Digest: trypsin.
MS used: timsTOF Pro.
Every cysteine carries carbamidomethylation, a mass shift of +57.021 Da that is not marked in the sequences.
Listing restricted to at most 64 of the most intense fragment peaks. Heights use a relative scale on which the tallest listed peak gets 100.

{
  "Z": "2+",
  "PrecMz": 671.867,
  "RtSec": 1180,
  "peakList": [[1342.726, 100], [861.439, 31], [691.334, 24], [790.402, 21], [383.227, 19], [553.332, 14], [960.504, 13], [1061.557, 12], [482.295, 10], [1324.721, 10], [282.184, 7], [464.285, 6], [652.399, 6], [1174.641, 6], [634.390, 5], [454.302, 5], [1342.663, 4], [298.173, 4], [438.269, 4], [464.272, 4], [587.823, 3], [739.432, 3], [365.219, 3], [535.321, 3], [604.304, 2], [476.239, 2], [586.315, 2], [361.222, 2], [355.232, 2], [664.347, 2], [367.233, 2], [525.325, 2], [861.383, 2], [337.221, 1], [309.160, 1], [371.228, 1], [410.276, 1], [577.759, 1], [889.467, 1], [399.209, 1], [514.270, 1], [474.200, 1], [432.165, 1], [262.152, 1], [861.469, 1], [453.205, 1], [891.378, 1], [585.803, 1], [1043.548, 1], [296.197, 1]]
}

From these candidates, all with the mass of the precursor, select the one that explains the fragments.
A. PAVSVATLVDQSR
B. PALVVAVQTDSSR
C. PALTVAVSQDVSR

(C)
A count of matched b and y ions gives 6 for A, 5 for B and 17 for C.

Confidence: high
Ions assigned: 262.15 = y2; 282.18 = b3; 355.23 = a4; 361.22 = y3; 365.22 = b4-H2O; 371.23 = int. TVAV; 383.23 = b4; 454.30 = a5; 464.29 = b5-H2O; 476.24 = y4; 482.30 = b5; 535.32 = b6-H2O; 553.33 = b6; 587.82 = y11++; 604.30 = y5; 634.39 = b7-H2O; 652.40 = b7; 691.33 = y6; 739.43 = b8; 790.40 = y7; 861.44 = y8; 960.50 = y9; 1043.55 = y10-H2O; 1061.56 = y10; 1174.64 = y11; 1342.73 = prec